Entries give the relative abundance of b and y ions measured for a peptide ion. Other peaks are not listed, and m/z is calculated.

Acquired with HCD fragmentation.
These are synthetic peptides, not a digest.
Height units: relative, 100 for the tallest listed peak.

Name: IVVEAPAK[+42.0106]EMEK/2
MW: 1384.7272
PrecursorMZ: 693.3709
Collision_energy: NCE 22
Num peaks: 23
147.1128 2 y1
213.1598 47 b2
276.1554 1 y2
312.2282 18 b3
407.1959 2 y3
437.7206 5 y7 2+
441.2708 19 b4
473.2391 9 y8 2+
512.3079 33 b5
536.2385 3 y4
537.7604 3 y9 2+
587.2946 57 y10 2+
636.8289 4 y11 2+
706.3440 2 y5
777.3811 2 y6
850.5033 1 b8
874.4339 100 y7
945.4710 39 y8
979.5459 1 b9
1074.5135 32 y9
1173.5820 44 y10
1239.6289 1 b11
1272.6504 2 y11

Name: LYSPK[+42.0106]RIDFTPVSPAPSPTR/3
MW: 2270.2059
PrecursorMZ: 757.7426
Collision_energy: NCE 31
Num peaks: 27
175.1190 3 y1
277.1547 23 b2
279.1557 12 y5 2+
363.2007 12 y7 2+
364.1867 7 b3
373.2194 5 y3
406.7167 12 y8 2+
460.2514 6 y4
504.7773 11 y10 2+
557.3042 56 y5
628.3413 17 y6
632.3402 2 b10 2+
725.3940 100 y7
787.4461 2 b6
812.4261 82 y8
911.4945 16 y9
954.5205 32 y17 2+
998.0366 73 y18 2+
998.5306 67 b18 2+
1008.5472 59 y10
1015.5571 16 b8
1079.5682 9 y19 2+
1109.5950 2 y11
1162.6255 7 b9
1256.6633 6 y12
1263.6732 35 b10
1459.7944 5 b12

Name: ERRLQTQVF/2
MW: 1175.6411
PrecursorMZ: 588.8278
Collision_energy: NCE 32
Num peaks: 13
166.0863 27 y1
265.1547 21 y2
286.1510 2 b2
342.2010 6 b5 2+
392.7249 23 b6 2+
442.2521 9 b3
456.7541 50 b7 2+
506.2883 50 b8 2+
524.3065 100 y8 2+
555.3362 2 b4
683.3947 2 b5
891.5047 9 y7
912.5010 5 b7